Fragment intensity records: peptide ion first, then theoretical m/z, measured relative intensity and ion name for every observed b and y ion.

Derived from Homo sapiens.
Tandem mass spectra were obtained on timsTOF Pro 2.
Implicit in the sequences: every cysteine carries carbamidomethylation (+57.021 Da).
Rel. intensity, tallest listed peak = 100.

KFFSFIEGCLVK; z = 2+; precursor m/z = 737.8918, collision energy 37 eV
246.18 50 y2
359.27 53 y3
423.24 66 b3
510.27 38 b4
519.30 10 y4
576.32 47 y5
657.34 68 b5
705.36 42 y6
770.42 42 b6
818.44 100 y7
899.47 52 b7
956.49 20 b8
965.51 46 y8
1052.54 12 y9
1116.52 12 b9
1199.61 62 y10
1328.67 11 b11
1346.68 61 y11

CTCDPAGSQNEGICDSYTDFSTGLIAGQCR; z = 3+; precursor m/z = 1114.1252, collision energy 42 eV
537.14 91 b4
591.27 63 y5
704.35 22 y6
874.46 22 y8
975.50 76 y9
1062.54 100 y10
1220.43 52 b11
1318.57 22 y24^2
1390.54 26 b13
1460.13 98 y27^2

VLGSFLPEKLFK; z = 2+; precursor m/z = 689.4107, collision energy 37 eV
213.16 15 b2
270.18 25 b3
294.18 15 y2
357.21 12 b4
407.27 22 y3
504.28 5 b5
535.36 13 y4
617.37 15 b6
761.46 100 y6
843.46 17 b8
874.54 21 y7
1021.61 18 y8
1084.64 27 b10
1108.64 5 y9
1165.66 10 y10
1278.75 6 y11

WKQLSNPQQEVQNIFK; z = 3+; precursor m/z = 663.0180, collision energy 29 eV
294.18 11 y2
315.18 66 b2
379.20 77 b6^2
407.27 22 y3
427.73 29 b7^2
443.24 42 b3
491.76 11 b8^2
503.27 68 y8^2
521.31 61 y4
555.79 69 b9^2
556.32 38 b4
615.83 94 y10^2
620.31 32 b10^2
643.36 50 b5
649.37 41 y5
669.84 13 b11^2
716.36 13 y12^2
748.44 93 y6
757.40 10 b6
877.48 100 y7
982.51 26 b8
1005.54 95 y8
1110.57 33 b9
1133.59 40 y9
1230.65 14 y10

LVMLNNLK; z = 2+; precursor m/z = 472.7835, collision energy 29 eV
374.24 49 y3
488.28 24 y4
601.37 89 y5
732.41 11 y6
831.48 100 y7

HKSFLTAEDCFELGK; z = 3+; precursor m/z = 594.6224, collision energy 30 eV
266.16 11 b2
307.18 49 b5^2
317.22 63 y3
353.19 9 b3
357.70 46 b6^2
377.18 22 y6^2
393.22 47 b7^2
446.26 64 y4
457.74 19 b8^2
500.26 9 b4
585.26 32 y10^2
593.33 100 y5
613.35 34 b5
714.39 20 b6
733.32 20 b12^2
753.36 79 y6
785.43 12 b7
868.39 38 y7
914.47 10 b8
997.43 43 y8
1068.47 50 y9

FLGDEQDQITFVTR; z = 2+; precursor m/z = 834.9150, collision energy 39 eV
318.18 70 b3
375.24 36 y3
433.21 18 b4
522.30 92 y4
562.25 100 b5
623.35 85 y5
690.31 18 b6
736.44 15 y6
864.49 86 y7
979.52 52 y8
1107.58 17 y9
1236.62 24 y10
1351.65 50 y11
1408.67 15 y12
1494.71 38 b13

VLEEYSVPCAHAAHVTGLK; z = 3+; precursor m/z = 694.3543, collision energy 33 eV
213.16 6 b2
342.20 14 b3
418.27 7 y4
471.24 30 b4
517.33 17 y5
582.80 22 y11^2
631.33 100 y12^2
654.39 15 y6
680.86 34 y13^2
724.38 10 y14^2
725.43 12 y7
796.47 10 y8
805.91 41 y15^2
870.43 4 y16^2
933.53 4 y9
934.95 11 y17^2
991.49 4 y18^2
1004.56 5 y10
1164.59 6 y11
1261.65 35 y12
1360.72 5 y13
1447.75 27 y14

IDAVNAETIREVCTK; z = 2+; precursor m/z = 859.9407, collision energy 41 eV
248.16 50 y2
300.16 38 b3
399.22 23 b4
408.19 100 y3
507.26 74 y4
513.27 53 b5
584.30 23 b6
636.30 45 y5
713.35 27 b7
792.40 24 y6
905.49 10 y7
1006.53 28 y8
1083.58 10 b10
1135.58 26 y9
1206.61 50 y10
1212.62 48 b11
1311.69 57 b12
1320.66 50 y11
1419.73 24 y12
1471.72 11 b13
1490.76 24 y13